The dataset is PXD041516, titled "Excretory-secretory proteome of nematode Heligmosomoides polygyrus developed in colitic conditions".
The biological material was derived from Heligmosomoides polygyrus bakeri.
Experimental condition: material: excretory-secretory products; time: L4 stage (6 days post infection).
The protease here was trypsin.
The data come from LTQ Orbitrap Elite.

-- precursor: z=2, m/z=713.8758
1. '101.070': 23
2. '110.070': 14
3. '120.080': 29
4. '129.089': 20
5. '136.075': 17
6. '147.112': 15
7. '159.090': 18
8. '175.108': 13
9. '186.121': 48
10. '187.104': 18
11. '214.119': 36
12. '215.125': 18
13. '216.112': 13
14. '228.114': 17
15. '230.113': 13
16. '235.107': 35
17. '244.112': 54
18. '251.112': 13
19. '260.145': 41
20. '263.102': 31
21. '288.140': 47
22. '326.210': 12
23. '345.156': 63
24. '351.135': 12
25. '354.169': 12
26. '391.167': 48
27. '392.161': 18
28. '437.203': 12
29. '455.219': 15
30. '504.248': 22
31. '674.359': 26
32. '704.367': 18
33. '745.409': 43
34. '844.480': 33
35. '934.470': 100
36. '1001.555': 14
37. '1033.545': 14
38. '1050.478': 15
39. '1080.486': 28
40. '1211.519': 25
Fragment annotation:
mz,ion
147.112,y1
674.359,y6
745.409,y7
844.480,y8
354.169,b3
455.219,b4
437.203,b4-H2O
101.070,imm Q
Potential peptides:
  [Gln->pyro-Glu]-QLETQVAGLVEEK 0.90
PTMs: cyclisation to pyroglutamate on the N-terminus | Elemental formula: C62H103N15O23 | Calculated mass: 1425.7351 Da | Mass error: +1.3 ppm | Share of listed intensity explained: 17% | Bonds covered: 6 of 12 | Taxon: Heligmosomoides polygyrus | Neutral mass: 1425.737 Da